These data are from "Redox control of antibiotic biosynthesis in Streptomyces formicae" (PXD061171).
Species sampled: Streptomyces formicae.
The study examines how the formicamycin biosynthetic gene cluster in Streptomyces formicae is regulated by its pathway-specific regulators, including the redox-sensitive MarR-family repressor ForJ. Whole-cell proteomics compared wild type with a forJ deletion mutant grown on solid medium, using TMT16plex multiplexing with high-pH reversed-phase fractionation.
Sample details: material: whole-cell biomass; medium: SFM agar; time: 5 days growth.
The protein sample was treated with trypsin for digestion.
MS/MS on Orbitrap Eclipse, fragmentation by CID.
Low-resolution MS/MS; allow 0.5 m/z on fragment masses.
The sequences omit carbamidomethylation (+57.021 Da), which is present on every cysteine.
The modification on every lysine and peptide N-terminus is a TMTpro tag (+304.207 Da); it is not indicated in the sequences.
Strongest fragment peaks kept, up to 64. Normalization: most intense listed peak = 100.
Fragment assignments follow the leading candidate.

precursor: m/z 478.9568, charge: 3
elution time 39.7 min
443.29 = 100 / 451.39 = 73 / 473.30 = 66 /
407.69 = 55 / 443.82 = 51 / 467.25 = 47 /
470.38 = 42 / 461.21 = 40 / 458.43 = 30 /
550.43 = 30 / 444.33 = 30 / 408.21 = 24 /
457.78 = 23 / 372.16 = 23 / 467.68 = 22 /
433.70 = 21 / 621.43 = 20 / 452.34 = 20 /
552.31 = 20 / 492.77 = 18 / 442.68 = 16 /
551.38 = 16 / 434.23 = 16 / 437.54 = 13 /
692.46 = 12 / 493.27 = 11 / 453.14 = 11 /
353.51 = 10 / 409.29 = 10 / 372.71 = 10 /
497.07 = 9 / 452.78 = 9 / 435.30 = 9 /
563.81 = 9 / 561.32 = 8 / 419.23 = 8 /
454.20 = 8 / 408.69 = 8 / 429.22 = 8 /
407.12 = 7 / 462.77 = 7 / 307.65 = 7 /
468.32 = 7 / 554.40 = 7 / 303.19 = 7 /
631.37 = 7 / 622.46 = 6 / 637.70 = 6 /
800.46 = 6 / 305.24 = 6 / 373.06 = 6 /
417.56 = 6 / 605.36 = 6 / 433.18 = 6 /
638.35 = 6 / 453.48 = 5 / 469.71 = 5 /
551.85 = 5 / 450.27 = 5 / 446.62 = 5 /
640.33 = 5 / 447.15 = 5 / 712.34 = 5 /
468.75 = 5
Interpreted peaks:
mz,ion
372.16,b4²⁺
407.69,b5²⁺
434.23,y1-NH3 or b6-H2O²⁺
443.29,b6²⁺
451.39,y1
452.34,y1 M+1
473.30,parent-H2O³⁺
492.77,b7²⁺
550.43,y2
621.43,y3
622.46,y3 M+1
692.46,y4
Proposed peptides:
1. THAEAAVK: very high
PTMs: only the fixed ones; Molecular formula: C51[13C]14H109N13[15N]4O18; Monoisotopic mass: 1433.8488 Da; Error: -0.1 ppm; Cleavages seen: 4 of 7; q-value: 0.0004; From protein: Uncharacterized protein (KY5_5077, A0A291QF83); Protein positions: 31-38; Organism: Streptomyces formicae; Stretches of unproven order: T1-E4